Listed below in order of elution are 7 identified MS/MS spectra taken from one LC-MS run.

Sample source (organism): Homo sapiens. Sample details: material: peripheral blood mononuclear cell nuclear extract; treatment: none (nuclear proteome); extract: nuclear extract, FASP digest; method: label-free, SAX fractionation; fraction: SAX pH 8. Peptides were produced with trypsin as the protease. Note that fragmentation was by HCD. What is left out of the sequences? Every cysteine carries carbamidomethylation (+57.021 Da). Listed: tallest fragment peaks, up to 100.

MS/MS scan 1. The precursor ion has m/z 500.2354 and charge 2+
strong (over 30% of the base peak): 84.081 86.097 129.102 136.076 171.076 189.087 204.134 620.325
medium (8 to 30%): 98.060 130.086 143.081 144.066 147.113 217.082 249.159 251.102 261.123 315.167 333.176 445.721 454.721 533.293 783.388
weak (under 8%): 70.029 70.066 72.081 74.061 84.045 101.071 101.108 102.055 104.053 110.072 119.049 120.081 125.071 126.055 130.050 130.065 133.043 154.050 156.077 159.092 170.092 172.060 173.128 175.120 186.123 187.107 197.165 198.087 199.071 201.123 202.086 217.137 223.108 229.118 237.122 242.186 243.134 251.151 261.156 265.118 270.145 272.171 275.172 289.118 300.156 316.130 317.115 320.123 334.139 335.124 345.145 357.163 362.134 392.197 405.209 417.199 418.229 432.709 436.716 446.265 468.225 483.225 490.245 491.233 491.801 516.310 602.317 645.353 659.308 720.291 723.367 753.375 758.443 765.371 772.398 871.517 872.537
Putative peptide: N(+0.98)TYSSLEGK
Probability correct: 99%
Mods: deamidation on N1 | Share of listed intensity explained: 67% | Cleavages seen: 7 of 8 | Order not shown by the fragments: N1-T2
Assigned peaks:
* 74.061 = immonium T
* 84.045 = immonium E-H2O
* 84.081 = immonium K-NH3
* 86.097 = immonium L/I
* 101.108 = immonium K
* 102.055 = immonium E
* 129.102 = y1-H2O
* 130.086 = y1-NH3
* 136.076 = immonium Y
* 147.113 = y1
* 173.128 = SL-CO internal
* 186.123 = y2-H2O
* 187.107 = y2-NH3
* 189.087 = a2
* 199.071 = b2-H2O
* 201.123 = SL internal
* 204.134 = y2
* 217.082 = b2
* 223.108 = YS-CO internal
* 237.122 = TY-CO internal
* 243.134 = LE internal
* 251.102 = YS internal
* 265.118 = TY internal
* 300.156 = LEG internal
* 315.167 = y3-H2O
* 333.176 = y3
* 362.134 = b3-H2O
* 392.197 = y7++
* 417.199 = SSLE internal
* 446.265 = y4
* 491.233 = precursor-H2O++
* 533.293 = y5
* 602.317 = y6-H2O
* 620.325 = y6
* 765.371 = y7-H2O
* 783.388 = y7

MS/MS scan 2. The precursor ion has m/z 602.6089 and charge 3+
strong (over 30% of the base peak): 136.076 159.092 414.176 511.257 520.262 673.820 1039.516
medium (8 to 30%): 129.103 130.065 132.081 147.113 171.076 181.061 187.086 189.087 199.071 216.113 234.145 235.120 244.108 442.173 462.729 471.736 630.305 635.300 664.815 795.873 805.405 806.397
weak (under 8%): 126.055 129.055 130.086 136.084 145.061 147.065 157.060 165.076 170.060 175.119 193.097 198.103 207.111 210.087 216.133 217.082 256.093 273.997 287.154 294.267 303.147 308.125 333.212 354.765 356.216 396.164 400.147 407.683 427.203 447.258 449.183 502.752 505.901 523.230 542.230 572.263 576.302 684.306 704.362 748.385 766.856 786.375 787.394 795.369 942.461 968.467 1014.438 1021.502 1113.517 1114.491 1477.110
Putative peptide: ESGWSGYPHTQENVSK
Probability correct: 99%
Mods: none | Share of listed intensity explained: 70% | Cleavages seen: 13 of 15 | Order not shown by the fragments: E1-S2, G6-Y7
Assigned peaks:
* 129.103 = y1-H2O
* 130.086 = y1-NH3
* 136.076 = immonium Y
* 145.061 = SG internal
* 147.113 = y1
* 159.092 = immonium W
* 189.087 = a2
* 199.071 = b2-H2O
* 216.113 = GW-CO internal
* 216.133 = y2-H2O
* 217.082 = b2
* 234.145 = y2
* 235.120 = PH internal
* 244.108 = GW internal
* 256.093 = b3-H2O
* 308.125 = SGY internal
* 333.212 = y3
* 442.173 = b4-H2O
* 447.258 = y4
* 462.729 = y8-H2O++
* 471.736 = y8++
* 511.257 = y9-H2O++
* 520.262 = y9++
* 576.302 = y5
* 630.305 = y11++
* 664.815 = y12-H2O++
* 673.820 = y12++
* 704.362 = y6
* 766.856 = y13++
* 787.394 = y7-H2O
* 795.369 = y14++
* 805.405 = y7
* 942.461 = y8
* 1021.502 = y9-H2O
* 1039.516 = y9

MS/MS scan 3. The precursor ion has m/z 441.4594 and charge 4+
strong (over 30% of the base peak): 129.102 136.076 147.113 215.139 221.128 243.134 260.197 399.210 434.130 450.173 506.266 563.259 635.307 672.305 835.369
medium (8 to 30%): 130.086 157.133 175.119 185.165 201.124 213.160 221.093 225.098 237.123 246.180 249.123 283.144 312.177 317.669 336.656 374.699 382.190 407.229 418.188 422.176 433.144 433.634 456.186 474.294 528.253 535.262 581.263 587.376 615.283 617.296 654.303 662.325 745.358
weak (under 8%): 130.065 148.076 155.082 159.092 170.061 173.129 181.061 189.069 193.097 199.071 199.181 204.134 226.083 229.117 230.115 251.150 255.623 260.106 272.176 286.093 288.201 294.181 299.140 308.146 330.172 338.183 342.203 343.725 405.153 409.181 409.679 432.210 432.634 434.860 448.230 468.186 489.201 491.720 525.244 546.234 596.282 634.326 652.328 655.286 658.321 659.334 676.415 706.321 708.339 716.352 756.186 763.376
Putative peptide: ENSHLVTFYGSESHR
Probability correct: 99%
Mods: none | Share of listed intensity explained: 37% | Cleavages seen: 10 of 14 | Order not shown by the fragments: E1-H4, V6-T7
Assigned peaks:
* 136.076 = immonium Y
* 175.119 = y1
* 226.083 = b2-H2O
* 255.623 = y4-H2O++
* 299.140 = y5-H2O++
* 308.146 = y5++
* 312.177 = y2
* 336.656 = y6++
* 338.183 = SHL internal
* 399.210 = y3
* 409.181 = y7-H2O++
* 418.188 = y7++
* 450.173 = b4-H2O
* 468.186 = b4
* 491.720 = y8++
* 528.253 = y4
* 563.259 = b5-H2O
* 581.263 = b5
* 615.283 = y5
* 662.325 = b6-H2O
* 672.305 = y6
* 708.339 = y12-NH3++
* 763.376 = b7-H2O
* 835.369 = y7

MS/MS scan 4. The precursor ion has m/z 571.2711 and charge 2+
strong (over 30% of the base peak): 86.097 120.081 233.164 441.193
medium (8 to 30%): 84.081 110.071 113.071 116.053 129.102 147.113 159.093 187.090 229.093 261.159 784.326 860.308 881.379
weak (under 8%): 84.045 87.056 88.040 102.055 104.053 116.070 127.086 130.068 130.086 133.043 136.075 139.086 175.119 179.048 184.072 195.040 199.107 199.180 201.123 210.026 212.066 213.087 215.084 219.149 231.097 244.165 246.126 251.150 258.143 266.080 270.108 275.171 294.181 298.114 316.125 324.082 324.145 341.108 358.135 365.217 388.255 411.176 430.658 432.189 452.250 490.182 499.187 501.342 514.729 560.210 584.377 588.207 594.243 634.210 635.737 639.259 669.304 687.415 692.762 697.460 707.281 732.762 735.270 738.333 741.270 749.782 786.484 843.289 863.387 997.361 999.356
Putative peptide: LFPN(+0.98)GCSAFK
Probability correct: 99%
Mods: deamidation on N4 | Share of listed intensity explained: 55% | Cleavages seen: 8 of 9 | Order not shown by the fragments: G5-C6
Assigned peaks:
* 84.081 = immonium K-NH3
* 86.097 = immonium L/I
* 120.081 = immonium F
* 129.102 = y1-H2O
* 130.086 = y1-NH3
* 133.043 = immonium C(cam)
* 147.113 = y1
* 213.087 = PN(+0.98) internal
* 233.164 = a2
* 261.159 = b2
* 270.108 = PN(+0.98)G internal
* 294.181 = y2
* 365.217 = y3
* 432.189 = y8-H2O++
* 441.193 = y8++
* 452.250 = y4
* 514.729 = y9++
* 588.207 = PN(+0.98)GCSA internal
* 669.304 = y6
* 784.326 = y7
* 881.379 = y8

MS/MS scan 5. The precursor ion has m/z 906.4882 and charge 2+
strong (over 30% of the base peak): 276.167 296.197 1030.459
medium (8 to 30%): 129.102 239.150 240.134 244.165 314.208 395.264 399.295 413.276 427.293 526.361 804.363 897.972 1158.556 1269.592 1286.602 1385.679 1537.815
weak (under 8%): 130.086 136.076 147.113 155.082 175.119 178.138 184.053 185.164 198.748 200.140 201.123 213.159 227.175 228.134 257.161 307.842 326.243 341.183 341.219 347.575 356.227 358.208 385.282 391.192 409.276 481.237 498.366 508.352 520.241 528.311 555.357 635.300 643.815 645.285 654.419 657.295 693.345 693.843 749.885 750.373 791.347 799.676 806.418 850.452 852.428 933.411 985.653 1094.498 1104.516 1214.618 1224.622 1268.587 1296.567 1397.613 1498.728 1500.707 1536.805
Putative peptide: LSLLVQKPEFHEDTR
Probability correct: 99%
Mods: none | Share of listed intensity explained: 78% | Cleavages seen: 13 of 14 | Order not shown by the fragments: L1-S2
Assigned peaks:
* 175.119 = y1
* 185.164 = LV-CO internal
* 200.140 = VQ-CO internal
* 201.123 = b2
* 213.159 = LV internal
* 227.175 = LL internal
* 228.134 = VQ internal
* 257.161 = QK internal
* 276.167 = y2
* 296.197 = b3-H2O
* 314.208 = b3
* 326.243 = LLV internal
* 341.219 = LVQ internal
* 356.227 = VQK internal
* 391.192 = y3
* 399.295 = a4
* 409.276 = b4-H2O
* 413.276 = SLLV internal
* 427.293 = b4
* 498.366 = a5
* 508.352 = b5-H2O
* 520.241 = y4
* 526.361 = b5
* 635.300 = y10-NH3++
* 643.815 = y10++
* 654.419 = b6
* 657.295 = y5
* 693.345 = y11++
* 749.885 = y12++
* 804.363 = y6
* 806.418 = y13++
* 897.972 = precursor-NH3++
* 933.411 = y7
* 1030.459 = y8
* 1158.556 = y9
* 1268.587 = y10-H2O
* 1269.592 = y10-NH3
* 1286.602 = y10
* 1385.679 = y11
* 1536.805 = b13
* 1537.815 = b13 isotope

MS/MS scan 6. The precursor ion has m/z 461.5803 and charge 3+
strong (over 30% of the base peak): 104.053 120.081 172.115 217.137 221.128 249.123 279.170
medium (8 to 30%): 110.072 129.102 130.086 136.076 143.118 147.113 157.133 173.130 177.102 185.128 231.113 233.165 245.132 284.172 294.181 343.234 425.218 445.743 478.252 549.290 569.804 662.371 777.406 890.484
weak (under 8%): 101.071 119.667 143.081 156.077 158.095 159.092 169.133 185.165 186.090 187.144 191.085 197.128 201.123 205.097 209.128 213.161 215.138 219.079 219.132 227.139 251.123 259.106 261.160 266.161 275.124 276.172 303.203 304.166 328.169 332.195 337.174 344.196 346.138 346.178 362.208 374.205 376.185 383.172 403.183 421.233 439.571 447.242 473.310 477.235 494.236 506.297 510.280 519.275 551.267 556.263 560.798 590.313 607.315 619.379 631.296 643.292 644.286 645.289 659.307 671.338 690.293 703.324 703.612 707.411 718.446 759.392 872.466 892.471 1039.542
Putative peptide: MITFIDLAGHHK
Probability correct: 99%
Mods: none | Share of listed intensity explained: 67% | Cleavages seen: 10 of 11 | Order not shown by the fragments: M1-I2
Assigned peaks:
* 104.053 = immonium M
* 110.072 = immonium H
* 120.081 = immonium F
* 129.102 = y1-H2O
* 130.086 = y1-NH3
* 147.113 = y1
* 157.133 = LA-CO internal
* 185.128 = LA internal
* 187.144 = IT-CO internal
* 197.128 = IT-H2O internal
* 215.138 = IT internal
* 217.137 = a2
* 221.128 = TF-CO internal
* 231.113 = y4-NH3++
* 233.165 = FI-CO internal
* 245.132 = b2
* 249.123 = TF internal
* 261.160 = FI internal
* 266.161 = y2-H2O
* 275.124 = HH internal
* 284.172 = y2
* 328.169 = b3-H2O
* 344.196 = ITF-H2O internal
* 346.178 = b3
* 362.208 = ITF internal
* 376.185 = FID internal
* 403.183 = AGHH internal
* 421.233 = y3
* 445.743 = y8++
* 477.235 = TFID internal
* 478.252 = y4
* 510.280 = y9-H2O++
* 519.275 = y9++
* 549.290 = y5
* 560.798 = y10-H2O++
* 569.804 = y10++
* 662.371 = y6
* 759.392 = y7-H2O
* 777.406 = y7
* 872.466 = y8-H2O
* 890.484 = y8

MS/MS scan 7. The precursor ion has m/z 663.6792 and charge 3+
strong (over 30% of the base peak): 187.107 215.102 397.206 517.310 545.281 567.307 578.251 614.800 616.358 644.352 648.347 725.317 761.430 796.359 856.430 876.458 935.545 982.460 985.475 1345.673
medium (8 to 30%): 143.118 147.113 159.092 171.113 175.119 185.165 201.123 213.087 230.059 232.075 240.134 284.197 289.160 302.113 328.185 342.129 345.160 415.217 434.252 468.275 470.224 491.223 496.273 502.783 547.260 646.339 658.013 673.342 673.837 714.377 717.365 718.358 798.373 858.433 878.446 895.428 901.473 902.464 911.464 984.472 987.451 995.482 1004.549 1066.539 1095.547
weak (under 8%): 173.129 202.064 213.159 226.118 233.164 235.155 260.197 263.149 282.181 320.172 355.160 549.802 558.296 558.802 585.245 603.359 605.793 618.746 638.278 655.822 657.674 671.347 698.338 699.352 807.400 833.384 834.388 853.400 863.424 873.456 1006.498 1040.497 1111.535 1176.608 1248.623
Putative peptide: RYPQVPDEKDLMTQLR
Probability correct: 99%
Mods: none | Share of listed intensity explained: 43% | Cleavages seen: 11 of 15 | Order not shown by the fragments: R1-Y2, P3-Q4, T13-L15
Assigned peaks:
* 175.119 = y1
* 320.172 = b2
* 342.129 = PDE internal
* 470.224 = PDEK internal
* 502.783 = y8++
* 517.310 = y4
* 545.281 = b4
* 558.296 = y9-H2O++
* 558.802 = y9-H2O++ isotope
* 567.307 = y9++
* 605.793 = b10-H2O++
* 614.800 = b10++
* 616.358 = a5
* 644.352 = b5
* 648.347 = y5
* 657.674 = precursor-H2O+++
* 671.347 = b11++
* 673.342 = y11++
* 673.837 = y11++ isotope
* 698.338 = PDEKDL internal
* 761.430 = y6
* 856.430 = b7
* 876.458 = y7
* 985.475 = b8
* 1004.549 = y8
* 1095.547 = b9-H2O
* 1248.623 = y10
* 1345.673 = y11